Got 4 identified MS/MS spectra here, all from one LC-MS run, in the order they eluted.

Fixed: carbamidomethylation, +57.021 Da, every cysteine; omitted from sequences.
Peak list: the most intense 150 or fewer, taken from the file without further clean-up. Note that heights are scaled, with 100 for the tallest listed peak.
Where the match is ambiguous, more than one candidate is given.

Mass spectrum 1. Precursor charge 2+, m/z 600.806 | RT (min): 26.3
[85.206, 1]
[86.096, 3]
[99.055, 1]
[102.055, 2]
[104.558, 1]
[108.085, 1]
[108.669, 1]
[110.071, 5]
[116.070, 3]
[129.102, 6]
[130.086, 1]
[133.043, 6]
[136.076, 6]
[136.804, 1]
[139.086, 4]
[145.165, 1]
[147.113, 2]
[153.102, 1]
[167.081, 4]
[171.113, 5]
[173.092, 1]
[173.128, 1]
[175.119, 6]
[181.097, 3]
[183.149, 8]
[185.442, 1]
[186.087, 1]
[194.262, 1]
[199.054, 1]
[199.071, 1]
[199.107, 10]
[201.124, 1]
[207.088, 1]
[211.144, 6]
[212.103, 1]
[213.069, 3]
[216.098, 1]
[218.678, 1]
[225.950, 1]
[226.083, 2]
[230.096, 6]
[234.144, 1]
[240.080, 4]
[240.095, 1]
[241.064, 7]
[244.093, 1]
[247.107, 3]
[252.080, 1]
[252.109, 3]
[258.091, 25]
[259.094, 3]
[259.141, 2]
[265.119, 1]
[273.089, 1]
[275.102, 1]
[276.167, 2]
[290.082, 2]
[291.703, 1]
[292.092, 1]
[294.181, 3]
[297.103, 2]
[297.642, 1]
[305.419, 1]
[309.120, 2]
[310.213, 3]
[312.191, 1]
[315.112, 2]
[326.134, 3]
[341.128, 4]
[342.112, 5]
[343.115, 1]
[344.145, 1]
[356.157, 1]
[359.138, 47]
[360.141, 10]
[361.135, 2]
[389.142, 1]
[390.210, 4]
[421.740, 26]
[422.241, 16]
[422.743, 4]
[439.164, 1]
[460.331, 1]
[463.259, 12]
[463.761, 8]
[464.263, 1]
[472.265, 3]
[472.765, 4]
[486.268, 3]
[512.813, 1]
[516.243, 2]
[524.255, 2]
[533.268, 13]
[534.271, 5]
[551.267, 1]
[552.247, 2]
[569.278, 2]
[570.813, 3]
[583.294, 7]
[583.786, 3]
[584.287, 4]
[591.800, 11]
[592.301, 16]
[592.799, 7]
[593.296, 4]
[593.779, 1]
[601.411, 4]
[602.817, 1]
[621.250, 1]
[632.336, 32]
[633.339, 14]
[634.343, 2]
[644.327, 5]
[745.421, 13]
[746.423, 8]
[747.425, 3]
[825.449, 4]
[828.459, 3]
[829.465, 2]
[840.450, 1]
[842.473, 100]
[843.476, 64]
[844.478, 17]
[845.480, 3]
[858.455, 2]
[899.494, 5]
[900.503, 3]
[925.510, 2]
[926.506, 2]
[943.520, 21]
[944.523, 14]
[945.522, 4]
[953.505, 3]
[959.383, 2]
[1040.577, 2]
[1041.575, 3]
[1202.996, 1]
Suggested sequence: CPTPIVE(+14.02)NTR (90%)
Chemical formula: C50H85N15O17S | Theoretical neutral mass: 1199.5969 Da | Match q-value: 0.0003
Assigned peaks:
immonium L/I: 86.096
a(1)+: 133.043
int PT-CO: 171.113
y(1)+: 175.119
int PT-H2O: 181.097
int PI-CO: 183.149
int PT: 199.107
int PI: 211.144
int NT: 216.098
a(2)+: 230.096
b(2)-H2O+: 240.080
b(2)+: 258.091
b(2)+ 13C: 259.094
y(2)-NH3+: 259.141
y(2)+: 276.167
int TPI-H2O: 294.181
int PIV: 310.213
int TPI: 312.191
b(3)-H2O+: 341.128
b(3)+: 359.138
b(3)+ 13C: 360.141
y(3)+: 390.210
y(7)++: 421.740
y(7)++ 13C: 422.241
y(7)++ 13C2: 422.743
y(8)-H2O++: 463.259
y(8)-H2O++ 13C: 463.761
y(8)-H2O++ 13C2: 464.263
y(8)++: 472.265
y(4)-NH3+: 516.243
y(4)+: 533.268
y(4)+ 13C: 534.271
b(5)-H2O+: 551.267
b(5)+: 569.278
parent-H2O++: 591.800
y(5)+: 632.336
y(5)+ 13C: 633.339
y(5)+ 13C2: 634.343
y(6)+: 745.421
y(6)+ 13C: 746.423
y(6)+ 13C2: 747.425
y(7)-NH3+: 825.449
y(7)+: 842.473
y(7)+ 13C: 843.476
y(7)+ 13C2: 844.478
y(7)+ 13C3: 845.480
y(8)-H2O+: 925.510
y(8)-H2O+ 13C: 926.506
y(8)+: 943.520
y(8)+ 13C: 944.523
y(8)+ 13C2: 945.522
y(9)+: 1040.577

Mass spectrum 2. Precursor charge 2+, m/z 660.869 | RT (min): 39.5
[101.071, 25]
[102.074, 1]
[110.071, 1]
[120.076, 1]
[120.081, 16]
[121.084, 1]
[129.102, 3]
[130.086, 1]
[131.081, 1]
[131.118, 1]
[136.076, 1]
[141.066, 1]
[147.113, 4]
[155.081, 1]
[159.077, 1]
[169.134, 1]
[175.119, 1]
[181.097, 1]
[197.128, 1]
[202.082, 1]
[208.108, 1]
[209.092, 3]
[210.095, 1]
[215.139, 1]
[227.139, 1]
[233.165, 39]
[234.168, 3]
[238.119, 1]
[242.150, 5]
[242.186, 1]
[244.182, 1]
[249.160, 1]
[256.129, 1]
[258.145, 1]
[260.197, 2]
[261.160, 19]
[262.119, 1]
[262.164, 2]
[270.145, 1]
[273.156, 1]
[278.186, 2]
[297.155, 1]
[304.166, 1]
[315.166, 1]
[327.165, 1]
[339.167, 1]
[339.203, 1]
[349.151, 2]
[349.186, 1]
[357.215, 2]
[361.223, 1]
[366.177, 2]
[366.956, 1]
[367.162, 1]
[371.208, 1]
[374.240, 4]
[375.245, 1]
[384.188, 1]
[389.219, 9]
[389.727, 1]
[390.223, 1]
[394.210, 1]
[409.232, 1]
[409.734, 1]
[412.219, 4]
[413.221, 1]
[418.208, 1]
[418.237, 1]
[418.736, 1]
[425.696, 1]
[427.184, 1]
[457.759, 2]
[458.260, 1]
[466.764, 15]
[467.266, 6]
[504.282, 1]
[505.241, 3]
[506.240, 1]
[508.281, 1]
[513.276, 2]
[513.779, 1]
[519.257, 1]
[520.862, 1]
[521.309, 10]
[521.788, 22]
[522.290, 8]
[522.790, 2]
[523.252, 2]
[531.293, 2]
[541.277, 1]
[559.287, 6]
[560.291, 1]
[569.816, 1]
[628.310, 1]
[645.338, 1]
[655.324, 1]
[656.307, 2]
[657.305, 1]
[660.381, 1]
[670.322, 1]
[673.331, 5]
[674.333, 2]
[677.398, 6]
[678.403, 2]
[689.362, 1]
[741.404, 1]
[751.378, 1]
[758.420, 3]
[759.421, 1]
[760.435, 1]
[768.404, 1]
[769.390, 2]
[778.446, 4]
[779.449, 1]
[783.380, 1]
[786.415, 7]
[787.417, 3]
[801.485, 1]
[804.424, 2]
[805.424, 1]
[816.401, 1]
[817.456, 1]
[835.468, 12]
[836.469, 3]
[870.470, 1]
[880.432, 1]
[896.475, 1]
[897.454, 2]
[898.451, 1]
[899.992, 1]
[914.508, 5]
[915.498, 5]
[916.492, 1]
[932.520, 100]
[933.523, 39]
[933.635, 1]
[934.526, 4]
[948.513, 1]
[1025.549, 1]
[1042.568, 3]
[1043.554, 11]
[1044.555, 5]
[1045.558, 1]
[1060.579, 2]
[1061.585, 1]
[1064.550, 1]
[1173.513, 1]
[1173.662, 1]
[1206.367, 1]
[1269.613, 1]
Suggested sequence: FLQPGTK(+27.99)FNLK (90%)
Chemical formula: C63H97N15O16 | Theoretical neutral mass: 1319.7238 Da | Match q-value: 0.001
Assigned peaks:
immonium Q: 101.071
immonium Q 13C: 102.074
immonium F: 120.081
immonium F 13C: 121.084
y(1)-H2O+: 129.102
y(1)-NH3+: 130.086
int GT-CO: 131.081
int GT-H2O: 141.066
y(1)+: 147.113
int PG: 155.081
int GT: 159.077
a(2)+: 233.165
a(2)+ 13C: 234.168
int PGT-H2O: 238.119
int LQ: 242.150
y(2)-H2O+: 242.186
int PGT: 256.129
int TK(+27.99): 258.145
y(2)+: 260.197
b(2)+: 261.160
int FN: 262.119
b(2)+ 13C: 262.164
int GTK(+27.99)-H2O: 297.155
int K(+27.99)F: 304.166
int GTK(+27.99): 315.166
y(5)++: 339.203
y(3)-NH3+: 357.215
a(3)+: 361.223
b(3)-H2O+: 371.208
y(3)+: 374.240
y(3)+ 13C: 375.245
int QPGT: 384.188
b(3)+: 389.219
y(6)++: 389.727
b(3)+ 13C: 390.223
y(7)-H2O++: 409.232
y(7)-H2O++ 13C: 409.734
int PGTK(+27.99): 412.219
int PGTK(+27.99) 13C: 413.221
int K(+27.99)FN: 418.208
y(7)++: 418.237
y(7)++ 13C: 418.736
y(8)-H2O++: 457.759
y(8)-H2O++ 13C: 458.260
y(8)++: 466.764
y(8)++ 13C: 467.266
y(4)-NH3+: 504.282
int TK(+27.99)FN: 519.257
y(4)+: 521.309
y(9)-H2O++: 521.788
y(9)-H2O++ 13C: 522.290
y(9)-H2O++ 13C2: 522.790
int K(+27.99)FNL: 531.293
int PGTK(+27.99)F: 559.287
int PGTK(+27.99)F 13C: 560.291
int PGTK(+27.99)FN: 673.331
int PGTK(+27.99)FN 13C: 674.333
y(5)+: 677.398
y(5)+ 13C: 678.403
y(6)-H2O+: 760.435
y(6)+: 778.446
y(6)+ 13C: 779.449
y(7)-H2O+: 817.456
y(7)+: 835.468
y(7)+ 13C: 836.469
y(8)-H2O+: 914.508
y(8)-NH3+: 915.498
y(8)+: 932.520
y(8)+ 13C: 933.523
y(8)+ 13C2: 934.526
y(9)-H2O+: 1042.568
y(9)-NH3+: 1043.554
y(9)-NH3+ 13C: 1044.555
y(9)-NH3+ 13C2: 1045.558
y(9)+: 1060.579
y(9)+ 13C: 1061.585
y(10)+: 1173.662

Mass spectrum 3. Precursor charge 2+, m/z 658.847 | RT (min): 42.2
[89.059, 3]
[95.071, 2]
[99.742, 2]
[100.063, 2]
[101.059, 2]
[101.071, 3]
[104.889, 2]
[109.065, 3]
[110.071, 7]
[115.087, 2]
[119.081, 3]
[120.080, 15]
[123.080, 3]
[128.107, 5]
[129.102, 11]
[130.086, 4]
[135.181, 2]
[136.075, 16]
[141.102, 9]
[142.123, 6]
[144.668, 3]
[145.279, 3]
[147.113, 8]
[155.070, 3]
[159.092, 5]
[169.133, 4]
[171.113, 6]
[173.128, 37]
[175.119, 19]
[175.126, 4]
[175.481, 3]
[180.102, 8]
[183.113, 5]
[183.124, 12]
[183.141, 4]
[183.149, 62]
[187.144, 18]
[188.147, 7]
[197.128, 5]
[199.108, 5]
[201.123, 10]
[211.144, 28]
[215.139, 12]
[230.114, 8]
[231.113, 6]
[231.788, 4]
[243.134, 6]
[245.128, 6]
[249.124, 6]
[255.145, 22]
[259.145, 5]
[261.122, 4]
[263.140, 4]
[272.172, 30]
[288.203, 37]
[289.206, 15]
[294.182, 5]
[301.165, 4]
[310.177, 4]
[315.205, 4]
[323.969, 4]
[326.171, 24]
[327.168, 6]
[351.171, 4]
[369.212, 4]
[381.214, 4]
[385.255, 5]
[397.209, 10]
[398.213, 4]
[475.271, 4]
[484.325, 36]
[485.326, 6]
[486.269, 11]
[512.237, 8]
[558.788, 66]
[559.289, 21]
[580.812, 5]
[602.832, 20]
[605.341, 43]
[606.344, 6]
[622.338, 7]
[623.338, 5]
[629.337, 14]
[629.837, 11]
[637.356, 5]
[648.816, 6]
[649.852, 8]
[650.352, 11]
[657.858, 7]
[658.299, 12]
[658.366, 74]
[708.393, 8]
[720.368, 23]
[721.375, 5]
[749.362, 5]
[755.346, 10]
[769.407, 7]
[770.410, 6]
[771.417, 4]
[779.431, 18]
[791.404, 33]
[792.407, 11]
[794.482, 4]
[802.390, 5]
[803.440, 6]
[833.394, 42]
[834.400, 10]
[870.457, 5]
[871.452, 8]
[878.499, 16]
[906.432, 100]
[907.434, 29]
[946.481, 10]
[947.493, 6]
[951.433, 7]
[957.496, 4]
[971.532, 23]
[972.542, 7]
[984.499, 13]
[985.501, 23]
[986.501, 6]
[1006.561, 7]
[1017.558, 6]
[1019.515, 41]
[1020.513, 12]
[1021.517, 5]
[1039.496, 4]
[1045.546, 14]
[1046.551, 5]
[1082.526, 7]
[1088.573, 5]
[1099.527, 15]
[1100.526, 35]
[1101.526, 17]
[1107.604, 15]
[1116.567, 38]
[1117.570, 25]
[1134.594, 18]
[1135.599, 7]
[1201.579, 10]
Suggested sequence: SLPLDADGYIPR (99%)
Chemical formula: C59H93N15O19 | Theoretical neutral mass: 1315.6772 Da | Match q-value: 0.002
Assigned peaks:
immonium Y: 136.075
a(2)+: 173.128
y(1)+: 175.119
b(2)-H2O+: 183.113
b(2)+: 201.123
y(2)-NH3+: 255.145
y(2)+: 272.172
int PLD: 326.171
y(3)+: 385.255
int PLDA: 397.209
int PLDA 13C: 398.213
int PLDAD: 512.237
y(10)++: 558.788
y(10)++ 13C: 559.289
y(5)+: 605.341
y(5)+ 13C: 606.344
y(6)+: 720.368
y(6)+ 13C: 721.375
y(7)+: 791.404
y(7)+ 13C: 792.407
y(8)+: 906.432
y(8)+ 13C: 907.434
y(9)+: 1019.515
y(9)+ 13C: 1020.513
y(9)+ 13C2: 1021.517
y(10)+: 1116.567
y(10)+ 13C: 1117.570

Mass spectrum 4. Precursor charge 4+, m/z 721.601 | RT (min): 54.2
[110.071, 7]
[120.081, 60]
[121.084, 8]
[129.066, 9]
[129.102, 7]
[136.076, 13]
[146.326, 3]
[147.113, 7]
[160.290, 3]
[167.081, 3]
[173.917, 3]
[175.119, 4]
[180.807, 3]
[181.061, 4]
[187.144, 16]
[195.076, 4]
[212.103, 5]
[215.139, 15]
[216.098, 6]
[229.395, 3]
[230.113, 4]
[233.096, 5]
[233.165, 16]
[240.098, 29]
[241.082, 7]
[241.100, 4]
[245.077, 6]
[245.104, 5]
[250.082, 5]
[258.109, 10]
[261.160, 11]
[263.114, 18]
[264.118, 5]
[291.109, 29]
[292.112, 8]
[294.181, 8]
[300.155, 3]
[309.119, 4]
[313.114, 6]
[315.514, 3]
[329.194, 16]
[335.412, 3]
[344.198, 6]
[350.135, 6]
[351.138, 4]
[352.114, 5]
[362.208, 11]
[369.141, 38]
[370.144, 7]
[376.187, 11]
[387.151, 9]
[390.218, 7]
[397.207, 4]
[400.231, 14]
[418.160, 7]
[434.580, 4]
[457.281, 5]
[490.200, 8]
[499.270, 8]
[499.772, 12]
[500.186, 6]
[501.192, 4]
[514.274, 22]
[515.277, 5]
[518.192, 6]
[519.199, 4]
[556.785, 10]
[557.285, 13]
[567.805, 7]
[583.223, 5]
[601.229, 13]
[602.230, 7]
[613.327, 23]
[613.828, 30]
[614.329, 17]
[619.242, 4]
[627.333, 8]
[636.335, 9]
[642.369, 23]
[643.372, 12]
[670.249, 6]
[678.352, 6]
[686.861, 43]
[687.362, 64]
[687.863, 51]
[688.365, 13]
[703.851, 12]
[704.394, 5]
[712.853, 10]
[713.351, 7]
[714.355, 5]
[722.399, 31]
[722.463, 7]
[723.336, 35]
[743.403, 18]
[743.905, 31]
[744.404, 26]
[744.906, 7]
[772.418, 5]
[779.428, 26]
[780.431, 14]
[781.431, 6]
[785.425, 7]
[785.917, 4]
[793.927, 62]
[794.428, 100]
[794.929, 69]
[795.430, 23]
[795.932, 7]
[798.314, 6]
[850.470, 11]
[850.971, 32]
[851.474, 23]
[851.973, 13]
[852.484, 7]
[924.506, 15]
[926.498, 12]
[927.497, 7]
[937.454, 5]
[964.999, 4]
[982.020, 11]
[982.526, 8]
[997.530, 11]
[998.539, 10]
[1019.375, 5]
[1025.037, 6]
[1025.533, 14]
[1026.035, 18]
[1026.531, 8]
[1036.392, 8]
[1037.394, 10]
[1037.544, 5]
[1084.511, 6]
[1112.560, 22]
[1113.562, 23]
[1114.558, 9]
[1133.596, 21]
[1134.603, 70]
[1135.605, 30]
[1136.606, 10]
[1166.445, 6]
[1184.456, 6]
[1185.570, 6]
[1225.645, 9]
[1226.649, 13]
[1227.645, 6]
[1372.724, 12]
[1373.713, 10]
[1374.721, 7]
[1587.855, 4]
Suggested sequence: EQEMTSQSDFITLFIDAFHKNAPGR isolated at M+1 (99%)
Chemical formula: C127H192N34O41S | Theoretical neutral mass: 2881.3705 Da | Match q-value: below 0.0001
Assigned peaks:
immonium H: 110.071
immonium F: 120.081
immonium F 13C: 121.084
y(1)+: 175.119
int IT-CO: 187.144
int IT: 215.139
int SQ: 216.098
a(2)+: 230.113
int MT: 233.096
int FI-CO: 233.165
b(2)-H2O+: 240.098
b(2)-NH3+: 241.082
b(2)-H2O+ 13C: 241.100
b(2)+: 258.109
int FI: 261.160
int IDA: 300.155
y(3)+: 329.194
int FIT-H2O: 344.198
int SDF: 350.135
int FIT: 362.208
b(3)-H2O+: 369.141
b(3)-H2O+ 13C: 370.144
int DFI: 376.187
b(3)+: 387.151
y(7)++: 390.218
y(4)+: 400.231
int SQSD: 418.160
a(4)+: 490.200
y(9)++: 499.270
y(9)++ 13C: 499.772
b(4)-H2O+: 500.186
b(4)-H2O+ 13C: 501.192
y(5)+: 514.274
y(5)+ 13C: 515.277
b(4)+: 518.192
b(4)+ 13C: 519.199
y(10)++: 556.785
y(10)++ 13C: 557.285
b(5)-H2O+: 601.229
b(5)-H2O+ 13C: 602.230
y(11)++: 613.327
y(11)++ 13C: 613.828
y(11)++ 13C2: 614.329
b(5)+: 619.242
y(6)+: 642.369
y(6)+ 13C: 643.372
y(12)-NH3++: 678.352
y(12)++: 686.861
y(12)++ 13C: 687.362
y(12)++ 13C2: 687.863
y(12)++ 13C3: 688.365
y(13)++: 743.403
y(13)++ 13C: 743.905
y(13)++ 13C2: 744.404
y(13)++ 13C3: 744.906
y(7)+: 779.428
y(7)+ 13C: 780.431
y(7)+ 13C2: 781.431
y(14)++: 793.927
y(14)++ 13C: 794.428
y(14)++ 13C2: 794.929
y(14)++ 13C3: 795.430
y(15)++: 850.470
y(15)++ 13C: 850.971
y(15)++ 13C2: 851.474
y(15)++ 13C3: 851.973
y(8)+: 926.498
y(8)+ 13C: 927.497
y(9)+: 997.530
y(9)+ 13C: 998.539
y(18)++: 1025.037
y(18)++ 13C: 1025.533
y(18)++ 13C2: 1026.035
y(18)++ 13C3: 1026.531
b(9)+: 1036.392
b(9)+ 13C: 1037.394
y(10)+: 1112.560
y(10)+ 13C: 1113.562
y(10)+ 13C2: 1114.558
y(11)+: 1225.645
y(11)+ 13C: 1226.649
y(11)+ 13C2: 1227.645
y(12)+: 1372.724

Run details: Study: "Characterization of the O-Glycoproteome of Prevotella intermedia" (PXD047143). Sample: Prevotella intermedia ATCC 25611 = DSM 20706. Recorded for this sample: strain: ATCC 25611. Digestion: trypsin. Which instrument? Orbitrap Fusion Lumos.